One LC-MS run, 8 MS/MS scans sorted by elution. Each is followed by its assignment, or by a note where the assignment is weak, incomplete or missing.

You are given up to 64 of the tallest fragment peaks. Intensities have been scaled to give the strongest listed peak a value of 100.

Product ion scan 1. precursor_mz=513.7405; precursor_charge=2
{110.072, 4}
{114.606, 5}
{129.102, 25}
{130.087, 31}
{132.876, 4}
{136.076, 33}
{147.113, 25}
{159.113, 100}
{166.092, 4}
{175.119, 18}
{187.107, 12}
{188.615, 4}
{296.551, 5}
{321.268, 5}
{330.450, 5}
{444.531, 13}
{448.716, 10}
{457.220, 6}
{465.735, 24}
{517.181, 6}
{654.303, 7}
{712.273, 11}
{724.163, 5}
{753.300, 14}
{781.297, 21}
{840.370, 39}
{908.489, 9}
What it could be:
* SVADQEEVK with a sodium ion in place of a proton (+21.982 Da) (unlocalised)	0.90
Ion assignments: y1 = 147.11, y5 = 654.30, y7 = 840.37, b2 = 187.11, b7 = 781.30, y1-H2O = 129.10, y1-NH3 = 130.09, a2 = 159.11, a7 = 753.30

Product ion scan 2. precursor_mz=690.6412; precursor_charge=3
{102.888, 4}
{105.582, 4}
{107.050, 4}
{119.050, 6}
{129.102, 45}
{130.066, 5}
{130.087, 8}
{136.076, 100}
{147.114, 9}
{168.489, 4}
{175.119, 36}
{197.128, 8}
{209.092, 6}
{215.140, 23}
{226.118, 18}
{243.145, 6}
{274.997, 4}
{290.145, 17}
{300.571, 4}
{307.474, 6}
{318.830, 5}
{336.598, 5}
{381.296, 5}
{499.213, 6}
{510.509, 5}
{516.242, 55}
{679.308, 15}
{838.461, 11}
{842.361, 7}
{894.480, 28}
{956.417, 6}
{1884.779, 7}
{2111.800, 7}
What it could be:
* KN(deam)GIYASYSENYYPEDR	0.55
* KNGIYASYSEN(deam)YYPEDR	0.25
* KNGIYASYSENYYPEDR as its M+1 isotope	0.05
Ion assignments for the first candidate: y1 = 175.12, y2 = 290.15, y4 = 516.24, y5 = 679.31, y6 = 842.36, y7 = 956.42, y4-NH3 = 499.21, b2-H2O = 226.12, imm Y = 136.08

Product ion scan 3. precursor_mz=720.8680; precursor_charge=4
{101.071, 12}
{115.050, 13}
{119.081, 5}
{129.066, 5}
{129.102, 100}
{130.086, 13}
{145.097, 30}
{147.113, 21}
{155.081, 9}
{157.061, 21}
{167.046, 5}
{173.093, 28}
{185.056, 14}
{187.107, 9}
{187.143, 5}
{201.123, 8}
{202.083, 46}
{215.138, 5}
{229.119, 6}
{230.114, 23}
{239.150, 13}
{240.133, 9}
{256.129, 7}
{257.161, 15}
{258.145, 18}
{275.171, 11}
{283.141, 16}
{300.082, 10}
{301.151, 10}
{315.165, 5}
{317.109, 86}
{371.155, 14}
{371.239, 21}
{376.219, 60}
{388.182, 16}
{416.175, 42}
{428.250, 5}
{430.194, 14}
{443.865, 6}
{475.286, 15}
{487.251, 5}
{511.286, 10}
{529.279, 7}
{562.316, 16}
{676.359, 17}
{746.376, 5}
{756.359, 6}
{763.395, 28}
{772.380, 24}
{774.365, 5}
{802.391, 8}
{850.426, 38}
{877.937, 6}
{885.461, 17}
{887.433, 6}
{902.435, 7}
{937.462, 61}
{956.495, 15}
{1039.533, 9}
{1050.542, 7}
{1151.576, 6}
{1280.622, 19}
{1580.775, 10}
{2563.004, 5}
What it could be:
* SNEVIGDLARATADGKETLSSSNSVTQK as its M+2 isotope	0.95
* SNVEIGDLARATADGKETLSSSNSVTQK as its M+2 isotope	0.05
Ion assignments for the first candidate: y1 = 147.11, y2 = 275.17, y3 = 376.22, y4 = 475.29, y5 = 562.32, y6 = 676.36, y7 = 763.40, y8 = 850.43, y9 = 937.46, y10 = 1050.54, y11 = 1151.58, y12 = 1280.62, y15 = 1580.78, b2 = 202.08, b4 = 430.19, y1-H2O = 129.10, y1-NH3 = 130.09, y2-H2O = 257.16, y2-NH3 = 258.15, y7-NH3 = 746.38, b2-NH3 = 185.06, int(DGK) = 301.15, int(GKE) = 315.17, int(SNSV) = 388.18, imm Q = 101.07

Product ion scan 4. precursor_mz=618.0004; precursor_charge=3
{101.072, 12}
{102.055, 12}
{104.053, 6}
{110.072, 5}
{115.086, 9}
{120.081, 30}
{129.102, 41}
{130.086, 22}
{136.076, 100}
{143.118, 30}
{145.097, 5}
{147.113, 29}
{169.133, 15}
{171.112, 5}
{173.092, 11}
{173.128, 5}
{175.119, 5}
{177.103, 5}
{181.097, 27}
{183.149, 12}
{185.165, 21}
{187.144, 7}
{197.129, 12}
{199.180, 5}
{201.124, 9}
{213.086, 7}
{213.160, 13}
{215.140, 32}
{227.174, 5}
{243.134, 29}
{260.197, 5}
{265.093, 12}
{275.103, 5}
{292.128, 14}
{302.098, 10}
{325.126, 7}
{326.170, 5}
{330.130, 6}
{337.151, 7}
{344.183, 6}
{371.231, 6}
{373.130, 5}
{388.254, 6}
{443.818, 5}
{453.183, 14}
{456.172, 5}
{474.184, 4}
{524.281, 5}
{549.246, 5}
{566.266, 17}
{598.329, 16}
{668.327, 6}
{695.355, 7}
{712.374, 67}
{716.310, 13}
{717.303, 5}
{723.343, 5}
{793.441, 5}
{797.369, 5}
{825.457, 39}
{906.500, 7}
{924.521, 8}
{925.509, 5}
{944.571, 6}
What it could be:
* IETAADDVLVINGH(ox)QIK	0.75
Ion assignments: y1 = 147.11, y2 = 260.20, y3 = 388.25, y5 = 598.33, y6 = 712.37, y7 = 825.46, y8 = 924.52, b2 = 243.13, b3 = 344.18, b7 = 716.31, y1-H2O = 129.10, y1-NH3 = 130.09, y3-NH3 = 371.23, y4-NH3 = 524.28, b3-H2O = 326.17, b8-H2O = 797.37, a2 = 215.14, int(ADD) = 302.10, int(NGH(ox)) = 325.13, int(DDV) = 330.13, int(NGH(ox)Q) = 453.18, imm Q = 101.07, imm E = 102.06, imm H = 110.07

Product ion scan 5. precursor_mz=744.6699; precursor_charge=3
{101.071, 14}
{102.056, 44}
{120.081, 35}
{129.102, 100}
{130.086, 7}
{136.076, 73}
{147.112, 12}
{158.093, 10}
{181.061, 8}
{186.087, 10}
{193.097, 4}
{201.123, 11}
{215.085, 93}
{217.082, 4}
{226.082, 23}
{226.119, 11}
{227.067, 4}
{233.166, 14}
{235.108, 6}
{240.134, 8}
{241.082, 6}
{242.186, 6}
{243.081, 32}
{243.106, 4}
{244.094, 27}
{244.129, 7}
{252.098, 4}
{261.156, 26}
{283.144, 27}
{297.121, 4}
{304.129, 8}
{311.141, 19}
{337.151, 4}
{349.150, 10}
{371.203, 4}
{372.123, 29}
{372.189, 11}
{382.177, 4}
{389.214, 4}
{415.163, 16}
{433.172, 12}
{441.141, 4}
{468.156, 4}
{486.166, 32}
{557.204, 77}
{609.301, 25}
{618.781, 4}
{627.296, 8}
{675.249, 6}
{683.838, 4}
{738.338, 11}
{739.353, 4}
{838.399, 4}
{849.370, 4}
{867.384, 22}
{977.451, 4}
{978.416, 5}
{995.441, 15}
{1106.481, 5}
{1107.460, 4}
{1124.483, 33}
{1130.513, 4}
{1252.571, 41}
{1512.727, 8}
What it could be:
* C(pyrocam)VENAYFIKEQEEGYQNK	0.75
Ion assignments: y1 = 147.11, y2 = 261.16, y3 = 389.21, y5 = 609.30, y6 = 738.34, y7 = 867.38, y8 = 995.44, y9 = 1124.48, y10 = 1252.57, y12 = 1512.73, y13²⁺ = 838.40, b2 = 243.08, b3 = 372.12, b4 = 486.17, b5 = 557.20, y1-H2O = 129.10, y1-NH3 = 130.09, y2-NH3 = 244.13, y3-H2O = 371.20, y3-NH3 = 372.19, y7-H2O = 849.37, y8-NH3 = 978.42, y9-H2O = 1106.48, y9-NH3 = 1107.46, b4-H2O = 468.16, a2 = 215.09, int(NA-CO) = 158.09, int(NA) = 186.09, int(EN-H2O) = 226.08, int(AY) = 235.11, int(IK) = 242.19, int(QN) = 243.11, int(EN) = 244.09, int(YF-CO) = 283.14, int(YF) = 311.14, int(NAY) = 349.15, int(AYF) = 382.18, imm Q = 101.07, imm E = 102.06, imm F = 120.08, imm Y = 136.08

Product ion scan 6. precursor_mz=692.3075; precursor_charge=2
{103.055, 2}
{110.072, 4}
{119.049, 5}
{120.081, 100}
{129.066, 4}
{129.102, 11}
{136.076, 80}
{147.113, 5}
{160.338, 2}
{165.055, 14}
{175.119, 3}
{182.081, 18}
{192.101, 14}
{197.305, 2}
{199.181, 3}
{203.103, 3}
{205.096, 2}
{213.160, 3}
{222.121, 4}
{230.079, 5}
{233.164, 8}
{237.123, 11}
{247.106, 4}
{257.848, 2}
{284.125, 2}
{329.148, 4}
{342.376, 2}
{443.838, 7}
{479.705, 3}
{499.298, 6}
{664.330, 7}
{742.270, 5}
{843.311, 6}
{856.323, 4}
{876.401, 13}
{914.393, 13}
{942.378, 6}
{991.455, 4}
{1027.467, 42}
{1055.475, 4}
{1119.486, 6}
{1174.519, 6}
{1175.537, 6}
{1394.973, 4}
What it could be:
* YTENPDTVLFY, carrying a sodium ion in place of a proton (+21.982 Da) at an undetermined site	0.90
Ion assignments: y1 = 182.08, y2 = 329.15, y7 = 876.40, y9 = 1119.49, b6 = 742.27, b7 = 843.31, b8 = 942.38, b9 = 1055.48, b2-H2O = 247.11, a2 = 237.12, a9 = 1027.47, int(VL) = 213.16, imm F = 120.08, imm Y = 136.08

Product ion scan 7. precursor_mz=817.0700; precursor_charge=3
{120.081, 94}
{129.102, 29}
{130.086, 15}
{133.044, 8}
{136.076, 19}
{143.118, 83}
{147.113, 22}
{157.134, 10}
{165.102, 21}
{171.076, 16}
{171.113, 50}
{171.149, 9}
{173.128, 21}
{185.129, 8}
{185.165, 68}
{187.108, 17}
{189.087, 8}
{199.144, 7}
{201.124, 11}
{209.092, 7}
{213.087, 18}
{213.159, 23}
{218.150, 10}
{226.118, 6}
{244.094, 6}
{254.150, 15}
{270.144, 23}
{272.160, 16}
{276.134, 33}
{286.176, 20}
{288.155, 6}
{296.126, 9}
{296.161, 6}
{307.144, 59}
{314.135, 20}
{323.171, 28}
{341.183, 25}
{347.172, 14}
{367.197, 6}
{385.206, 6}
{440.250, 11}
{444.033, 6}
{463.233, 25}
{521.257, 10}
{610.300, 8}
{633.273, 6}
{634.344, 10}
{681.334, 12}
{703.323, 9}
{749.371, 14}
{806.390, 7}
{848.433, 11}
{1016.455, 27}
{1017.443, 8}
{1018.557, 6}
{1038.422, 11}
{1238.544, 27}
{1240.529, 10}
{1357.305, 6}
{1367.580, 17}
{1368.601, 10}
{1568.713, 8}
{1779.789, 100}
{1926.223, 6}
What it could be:
* GLTSVVIPDTVESIGYDAFGVC(cam)K and a sodium ion in place of a proton (+21.982 Da), position not fixed by the fragments	0.90
Ion assignments: y1 = 147.11, y2 = 307.14, y4 = 463.23, y5 = 610.30, y6 = 681.33, y9 = 1038.42, y11 = 1238.54, y12 = 1367.58, y16 = 1779.79, b2 = 171.11, b3 = 272.16, y1-H2O = 129.10, y1-NH3 = 130.09, b3-H2O = 254.15, b4-H2O = 341.18, b5-H2O = 440.25, a2 = 143.12, int(TS-H2O) = 171.08, int(VV-CO) = 171.15, int(TV-CO) = 173.13, int(VI-CO) = 185.17, int(SV) = 187.11, int(TS) = 189.09, int(VV) = 199.14, int(TV) = 201.12, int(PD) = 213.09, int(VI) = 213.16, int(TSV-H2O) = 270.14, int(AFG) = 276.13, int(SVV) = 286.18, int(TSV) = 288.16, int(PDT-H2O) = 296.13, int(PDT) = 314.14, imm F = 120.08, imm C(cam) = 133.04, imm Y = 136.08

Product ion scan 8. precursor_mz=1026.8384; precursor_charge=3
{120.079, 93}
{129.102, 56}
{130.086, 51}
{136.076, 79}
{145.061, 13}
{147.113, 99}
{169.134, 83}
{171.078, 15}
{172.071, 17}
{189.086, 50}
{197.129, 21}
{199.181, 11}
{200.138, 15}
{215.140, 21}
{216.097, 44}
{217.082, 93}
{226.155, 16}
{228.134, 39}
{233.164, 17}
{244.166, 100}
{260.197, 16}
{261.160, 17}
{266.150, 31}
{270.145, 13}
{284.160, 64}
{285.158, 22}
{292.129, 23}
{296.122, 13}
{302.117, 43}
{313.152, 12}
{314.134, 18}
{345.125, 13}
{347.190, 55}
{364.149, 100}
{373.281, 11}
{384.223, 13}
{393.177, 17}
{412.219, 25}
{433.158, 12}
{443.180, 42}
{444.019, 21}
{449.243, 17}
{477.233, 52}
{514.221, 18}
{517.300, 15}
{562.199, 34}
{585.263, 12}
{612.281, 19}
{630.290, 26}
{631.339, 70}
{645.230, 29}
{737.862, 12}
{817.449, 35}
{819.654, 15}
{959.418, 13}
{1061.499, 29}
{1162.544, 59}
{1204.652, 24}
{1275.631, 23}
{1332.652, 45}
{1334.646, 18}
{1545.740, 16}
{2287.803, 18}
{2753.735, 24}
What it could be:
* SGAPVSMPGMM(ox)ETILNLGLTDESVNGLAEK as its M+1 isotope	0.45
* SGAPVSMPGM(ox)METILNLGLTDESVNGLAEK as its M+1 isotope	0.35
* SGAPVSMP(ox)GMMETILNLGLTDESVNGLAEK as its M+1 isotope	0.10
Ion assignments for the first candidate: y1 = 147.11, y3 = 347.19, y5 = 517.30, y6 = 631.34, y8 = 817.45, y10 = 1061.50, y11 = 1162.54, y12 = 1275.63, y13 = 1332.65, b2 = 145.06, b3 = 216.10, b4 = 313.15, b5 = 412.22, b7 = 630.29, y1-H2O = 129.10, y1-NH3 = 130.09, b7-H2O = 612.28, a4 = 285.16, a5 = 384.22, int(PVS-H2O) = 266.15, int(PVS) = 284.16, int(PGMM(ox)) = 433.16, int(PGMM(ox)E) = 562.20

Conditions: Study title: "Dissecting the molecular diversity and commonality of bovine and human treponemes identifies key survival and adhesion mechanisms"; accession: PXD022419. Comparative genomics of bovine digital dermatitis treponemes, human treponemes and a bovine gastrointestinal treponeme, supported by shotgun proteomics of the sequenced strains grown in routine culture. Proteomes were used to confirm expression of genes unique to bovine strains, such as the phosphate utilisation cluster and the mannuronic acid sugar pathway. Sample details: material: cell pellet. The proteins were cleaved with trypsin. Instrument for these spectra: Q Exactive.